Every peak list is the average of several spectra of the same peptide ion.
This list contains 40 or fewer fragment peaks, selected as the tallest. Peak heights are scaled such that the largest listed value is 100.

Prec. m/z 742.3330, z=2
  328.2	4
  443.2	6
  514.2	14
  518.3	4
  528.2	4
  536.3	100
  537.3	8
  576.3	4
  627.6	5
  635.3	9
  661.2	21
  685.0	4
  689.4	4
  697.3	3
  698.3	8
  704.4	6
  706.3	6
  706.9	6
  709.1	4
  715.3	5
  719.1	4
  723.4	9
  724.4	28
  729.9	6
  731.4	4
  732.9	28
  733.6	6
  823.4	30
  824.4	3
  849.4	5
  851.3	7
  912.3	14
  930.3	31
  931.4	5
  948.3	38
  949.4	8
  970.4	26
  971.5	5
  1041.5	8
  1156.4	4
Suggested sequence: DPDDAFSTVPYEK
Confidence: high, 99%
Could also be: none close
Calculated monoisotopic mass: 1482.6515 Da | Share of listed intensity explained: 68% | Protein match: Leucine aminopeptidase 2 (lap2, O94544) | Species: Schizosaccharomyces pombe
Matched peaks: 536.3 -> y4 | 948.3 -> b9 | 930.3 -> b9-H2O | 823.4 -> y7 | 970.4 -> y8 | 661.2 -> b6 | 514.2 -> b5 | 635.3 -> y5 | 1041.5 -> y9 | 537.3 -> y4 isotope | 949.4 -> b9 isotope | 443.2 -> b4 | 849.4 -> b8 | 971.5 -> y8 isotope | 931.4 -> b9-H2O isotope | 1156.4 -> y10 | 685.0 -> y12(2+) | 328.2 -> b3 | 518.3 -> y4-H2O | 824.4 -> y7 isotope

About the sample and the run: Sample organism: Schizosaccharomyces pombe. Tandem mass spectra were obtained by CID. Fragment m/z values are accurate only to about 0.5.